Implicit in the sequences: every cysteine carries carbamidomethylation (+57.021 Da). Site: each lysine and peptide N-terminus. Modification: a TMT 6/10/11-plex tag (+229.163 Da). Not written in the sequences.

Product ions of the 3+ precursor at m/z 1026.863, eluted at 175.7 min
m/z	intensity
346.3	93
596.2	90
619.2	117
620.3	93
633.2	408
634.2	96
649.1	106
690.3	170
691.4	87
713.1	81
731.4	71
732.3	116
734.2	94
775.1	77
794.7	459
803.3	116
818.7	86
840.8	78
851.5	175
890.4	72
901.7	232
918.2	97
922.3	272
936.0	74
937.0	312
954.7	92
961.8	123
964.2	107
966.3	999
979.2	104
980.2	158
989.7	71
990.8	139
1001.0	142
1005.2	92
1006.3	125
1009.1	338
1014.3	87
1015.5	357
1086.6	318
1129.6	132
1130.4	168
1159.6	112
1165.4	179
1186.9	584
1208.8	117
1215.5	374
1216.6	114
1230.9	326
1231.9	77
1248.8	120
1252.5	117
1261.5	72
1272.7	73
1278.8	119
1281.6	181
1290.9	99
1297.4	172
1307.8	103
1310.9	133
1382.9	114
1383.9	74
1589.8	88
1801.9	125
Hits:
#1 NCPELLNNLQYLVASTESAITATNGR, highly likely, 90%
Bond coverage: 11 of 25
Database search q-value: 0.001
Residues whose order the peaks leave open: N1-N7, N8-L9, Q10-L12, V13-A14, T16-E17, A22-T23, N24-R26
Matched peaks: y3 = 346.3 | y6 = 619.2 | y7 = 732.3 | y8 = 803.3 | b12++ = 851.5 | y9 = 890.4 | b14++ = 937.0 | b15++ = 980.2 | y19++ = 1005.2 | b18-H2O++ = 1129.6 | b20++ = 1230.9 | y13-NH3 = 1261.5 | b21++ = 1281.6 | b9 = 1297.4 | b22-H2O++ = 1307.8

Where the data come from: Organism of origin: Paratrimastix pyriformis. Conditions of this sample: material: cells; tmt channels: differential centrifugation subcellular fractions (LOPIT). Peptides were produced with trypsin as the protease. Peptides were fragmented with CID and the spectra were recorded on Orbitrap Fusion. Fragments were measured at unit resolution, so match them within 0.5 m/z.